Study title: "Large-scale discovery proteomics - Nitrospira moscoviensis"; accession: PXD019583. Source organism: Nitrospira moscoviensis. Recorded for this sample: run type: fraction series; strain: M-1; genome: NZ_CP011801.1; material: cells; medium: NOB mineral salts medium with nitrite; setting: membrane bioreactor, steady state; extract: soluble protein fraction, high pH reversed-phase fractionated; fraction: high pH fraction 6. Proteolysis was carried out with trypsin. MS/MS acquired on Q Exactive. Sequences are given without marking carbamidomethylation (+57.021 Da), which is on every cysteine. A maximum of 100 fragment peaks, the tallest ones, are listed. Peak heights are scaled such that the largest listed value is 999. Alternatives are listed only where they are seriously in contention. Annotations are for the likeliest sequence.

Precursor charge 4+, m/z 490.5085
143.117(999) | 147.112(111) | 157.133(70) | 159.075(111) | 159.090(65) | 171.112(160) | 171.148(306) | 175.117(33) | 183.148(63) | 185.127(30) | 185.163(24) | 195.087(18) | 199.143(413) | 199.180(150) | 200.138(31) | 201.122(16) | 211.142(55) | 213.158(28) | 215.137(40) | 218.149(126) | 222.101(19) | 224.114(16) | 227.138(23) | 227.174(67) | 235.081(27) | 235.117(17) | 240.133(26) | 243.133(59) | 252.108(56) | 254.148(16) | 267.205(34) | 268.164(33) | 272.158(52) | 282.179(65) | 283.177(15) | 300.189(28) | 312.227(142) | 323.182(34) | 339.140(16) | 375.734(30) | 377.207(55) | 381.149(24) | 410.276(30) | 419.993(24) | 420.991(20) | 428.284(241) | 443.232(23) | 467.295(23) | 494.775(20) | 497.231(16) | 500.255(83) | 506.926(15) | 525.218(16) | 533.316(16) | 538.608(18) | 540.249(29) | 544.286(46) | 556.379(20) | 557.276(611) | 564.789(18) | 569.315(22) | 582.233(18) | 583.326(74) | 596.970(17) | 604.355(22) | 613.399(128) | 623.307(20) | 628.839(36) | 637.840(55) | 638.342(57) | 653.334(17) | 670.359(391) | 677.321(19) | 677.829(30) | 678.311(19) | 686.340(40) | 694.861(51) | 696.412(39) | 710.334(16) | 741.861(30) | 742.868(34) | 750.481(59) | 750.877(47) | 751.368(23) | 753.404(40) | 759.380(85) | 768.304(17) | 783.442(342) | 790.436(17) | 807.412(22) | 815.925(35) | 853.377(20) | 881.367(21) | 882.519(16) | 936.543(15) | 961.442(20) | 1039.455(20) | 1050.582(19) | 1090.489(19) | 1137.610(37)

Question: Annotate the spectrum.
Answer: 143.117 (a2), 147.112 (y1), 159.090 (Imm-W), 171.112 (b2), 200.138 (y2-H2O), 201.122 (y2-NH3), 218.149 (y2), 240.133 (b3-H2O), 254.148 (internal ISA-H2O), 272.158 (internal ISA), 282.179 (internal PLA), 283.177 (internal GKP), 323.182 (internal HGK), 339.140 (internal NHS), 375.734 (y7²⁺), 381.149 (internal ENH), 410.276 (y4-H2O), 428.284 (y4), 525.218 (internal HSNW), 544.286 (y14³⁺), 556.379 (y5), 569.315 (y10²⁺), 596.970 (y16³⁺), 613.399 (y6), 628.839 (y11-H2O²⁺), 637.840 (y11²⁺), 638.342 (y11²⁺ 13C), 686.340 (y12-NH3²⁺), 694.861 (y12²⁺), 750.877 (y13-NH3²⁺), 759.380 (y13²⁺), 807.412 (y14-NH3²⁺), 815.925 (y14²⁺), 936.543 (y8), 1050.582 (y9), 1137.610 (y10)

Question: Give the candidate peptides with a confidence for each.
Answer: GISAIENHSNWHGKPLAK
Probability correct: 0.99
Probable second peptide in the scan: VVILGGGPNR [z=2] - 175.117 (y1), 199.143 (b2), 312.227 (b3), 443.232 (y4), 500.255 (y5), 557.276 (y6), 670.359 (y7), 783.442 (y8)